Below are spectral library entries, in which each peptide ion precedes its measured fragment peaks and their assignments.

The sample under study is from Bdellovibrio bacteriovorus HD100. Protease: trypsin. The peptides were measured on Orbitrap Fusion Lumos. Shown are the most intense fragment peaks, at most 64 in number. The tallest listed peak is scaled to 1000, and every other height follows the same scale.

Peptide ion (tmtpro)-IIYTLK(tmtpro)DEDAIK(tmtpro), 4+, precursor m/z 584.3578
    136.075	157 [imm. Y]
    217.082	26 [int(DE-CO)]
    226.821	204
    230.170	42
    232.177	26
    233.181	31
    245.076	73 [int(DE)]
    247.107	46
    282.706	24 [y2++]
    305.214	201 [tag ion]
    331.217	23
    347.726	20
    360.103	61 [int(DED)]
    375.247	28
    388.288	229
    389.245	80
    390.304	74 [a1]
    398.249	23
    417.297	31
    418.298	356 [b1]
    431.789	72
    441.629	33
    450.317	60
    451.320	1000 [y1]
    461.304	88
    479.972	69
    482.710	58
    505.733	86
    507.273	48
    519.732	46
    531.382	472 [b2]
    548.336	131 [int(K(tmtpro)D)]
    564.403	287 [y2]
    565.362	39
    606.341	66
    627.776	51
    635.440	112 [y3]
    647.440	34 [int(TLK(tmtpro))]
    661.420	62 [int(LK(tmtpro)D)]
    670.943	178 [b6++]
    677.377	51 [int(K(tmtpro)DE)]
    694.446	326 [b3]
    712.432	79
    719.422	54
    728.457	126 [b7++]
    750.467	108 [y4]
    777.483	167 [b4-H2O]
    792.407	123 [int(K(tmtpro)DED)]
    795.493	174 [b4]
    795.880	63
    849.992	30
    850.492	214 [b9++]
    857.482	21
    863.443	30
    872.012	23
    886.011	123 [b10++]
    886.523	19
    905.490	62
    908.574	20 [b5]
    994.537	36 [y6]
    1006.536	24
    1538.842	20
    1539.844	24
    1544.856	20
Match confidence: secure, 99%

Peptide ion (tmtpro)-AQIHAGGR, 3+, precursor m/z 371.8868
    110.071	209 [imm. H]
    167.055	45
    175.119	39 [y1]
    226.822	321
    249.133	65 [y5++]
    264.081	44
    268.000	69
    269.978	40
    282.052	77
    285.010	442
    286.010	889
    289.162	70 [y3]
    299.062	169
    300.062	637
    302.060	71
    304.021	47
    343.173	50 [y4-NH3]
    355.070	47
    356.070	1000
    360.200	281 [y4]
    376.252	156 [b1]
    393.279	61
    408.994	22
    437.225	22
    451.322	61
    455.352	23
    476.319	31 [a2]
    480.233	28 [y5-NH3]
    497.258	115 [y5]
    504.311	240 [b2]
    537.724	25
    610.339	35 [y6]
    617.395	78 [b3]
    632.995	23
    738.401	36 [y7]
    745.303	36
    1011.059	24
Match confidence: secure, 99%

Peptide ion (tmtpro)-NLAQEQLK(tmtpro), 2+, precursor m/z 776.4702
    205.859	49
    222.542	46
    226.822	1000
    230.170	174
    233.179	72
    235.739	53
    243.409	70
    245.016	69
    297.520	55
    305.214	193 [tag ion]
    323.226	182
    388.286	79
    419.257	291 [b1]
    434.258	79
    451.319	482 [y1]
    477.073	56
    504.345	67 [a2]
    532.341	262 [b2]
    564.403	145 [y2]
    565.300	69
    565.362	84
    566.366	98
    603.375	251 [b3]
    660.362	78
    675.434	58 [y3-NH3]
    678.379	136
    692.463	155 [y3]
    705.382	59
    728.894	63
    731.434	248 [b4]
    745.478	66
    755.068	418
    755.406	225
    767.959	141 [precursor-NH3++]
    803.496	50 [y4-H2O]
    807.419	288
    821.502	93 [y4]
    837.734	52
    860.477	211 [b5]
    862.091	56
    915.474	86
    916.493	85
    932.536	75 [y5-NH3]
    944.480	67
    949.566	200 [y5]
    970.991	103
    979.994	56
    988.530	288 [b6]
    1020.598	171 [y6]
    1051.540	172
    1054.542	155
    1068.534	55
    1087.548	56
    1101.619	172 [b7]
    1133.681	109 [y7]
    1236.688	55
    1247.715	77
    1319.729	103
    1375.777	86
    1390.796	312
    1392.798	235
    1393.804	421
Match confidence: secure, 99%

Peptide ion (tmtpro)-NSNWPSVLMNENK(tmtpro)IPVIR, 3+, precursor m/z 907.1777
    209.107	48
    226.810	79
    226.824	1000
    232.178	61
    233.180	87
    305.215	156 [tag ion]
    306.159	99
    385.184	54
    388.290	60
    398.767	47
    404.280	233
    419.257	105 [b1]
    449.184	106
    451.319	332
    477.052	50
    483.276	150
    484.323	346 [y4]
    506.294	56 [b2]
    517.366	581
    536.280	86
    562.350	66
    579.377	160
    597.407	66 [y5]
    620.331	243 [b3]
    641.687	52
    671.441	164
    689.446	62
    690.406	88
    707.438	74
    713.079	52
    745.393	72
    760.484	142
    778.415	215 [a4]
    806.414	347 [b4]
    811.445	77
    818.506	66
    838.478	118
    901.504	86 [precursor-NH3+++]
    901.837	178 [precursor-NH3+++ isotope]
    957.560	111 [y14++]
    965.545	195
    1062.582	59
    1078.627	123
    1143.758	52 [y7]
    1271.182	86
    1272.183	102
    1274.700	100
    1279.704	117
    1280.188	431
    1282.703	175
    1386.823	114 [y9]
    1518.865	85
    1552.481	67
    1630.961	69 [y11]
    1752.974	66
    1876.887	58
    1914.089	61
    1915.121	163
    2341.066	73
    2352.502	68
Match confidence: secure, 99%

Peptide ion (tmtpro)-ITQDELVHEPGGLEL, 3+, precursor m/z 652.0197
    110.071	421 [imm. H]
    226.810	203
    226.826	958
    233.178	83
    243.133	531 [y2-H2O]
    243.430	52
    249.097	75 [int(HE-H2O)]
    267.108	169 [int(HE)]
    297.191	97
    323.224	83
    325.187	62 [int(PGGL)]
    359.027	182
    360.028	222
    381.718	91
    388.287	81
    390.302	88 [a1]
    392.239	172
    418.298	388 [b1]
    420.749	93
    433.755	150
    442.760	75
    446.241	144
    451.320	283
    454.227	73 [int(PGGLE)]
    458.621	217
    489.334	357
    502.779	89
    505.332	129
    511.849	86
    519.347	107 [b2]
    533.324	164
    552.366	140
    564.402	65
    572.337	61
    580.878	80
    591.288	59
    620.844	681 [b8++]
    624.402	185
    632.394	151
    646.412	225
    685.366	1000 [b9++]
    744.413	102 [b4-H2O]
    745.486	259
    762.425	336 [b4]
    762.902	103
    776.913	89
    790.916	404 [b12++]
    819.403	79
    824.942	54
    833.457	164
    847.460	91 [b13++]
    872.472	132
    891.471	491 [b5]
    897.514	69
    900.010	77
    971.537	127
    1004.553	652 [b6]
    1070.616	67
    1071.608	68
    1103.625	806 [b7]
    1171.652	117
    1208.582	92
    1240.684	89 [b8]
    1341.718	81
Match confidence: secure, 99%

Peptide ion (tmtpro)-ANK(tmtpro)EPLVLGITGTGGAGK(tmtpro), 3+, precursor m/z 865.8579
    226.813	78
    226.829	109
    230.170	76
    233.178	59
    305.214	84 [tag ion]
    376.251	89 [b1]
    388.287	65
    451.320	174 [y1]
    461.801	70 [b3++]
    490.294	39 [b2]
    508.341	402 [y2]
    512.325	68
    526.323	464 [b4++]
    574.849	122 [b5++]
    579.378	175 [y3]
    617.394	279
    631.391	951 [b6++]
    636.399	195 [y4]
    666.927	219
    680.925	1000 [b7++]
    693.421	420 [y5]
    723.472	38
    737.467	548 [b8++]
    764.430	34
    765.978	755 [b9++]
    794.467	200 [y6]
    808.526	100
    822.522	220 [b10++]
    851.488	433 [y7]
    873.042	110 [b11++]
    901.554	53 [b12++]
    922.598	45 [b3]
    934.529	48 [y8-H2O]
    938.584	34
    952.079	35 [b13++]
    952.536	534 [y8]
    968.573	51
    1023.647	43 [a4]
    1045.117	37
    1051.638	220 [b4]
    1065.621	71 [y9]
    1100.644	37
    1122.641	305 [y10]
    1182.699	42
    1199.709	42
    1200.710	74
    1217.720	157 [y11-H2O]
    1218.219	301
    1220.727	122
    1235.729	189 [y11]
    1261.775	77 [b6]
    1312.795	48
    1313.791	56
    1334.802	40 [y12]
    1335.802	42 [y12 isotope]
    1360.838	70 [b7]
    1370.820	39
    1473.933	37 [b8]
    1474.928	37 [b8 isotope]
    1483.901	35
    1544.921	57 [y14]
    1545.933	71 [y14 isotope]
    1645.033	39
    2274.292	68
Match confidence: secure, 99%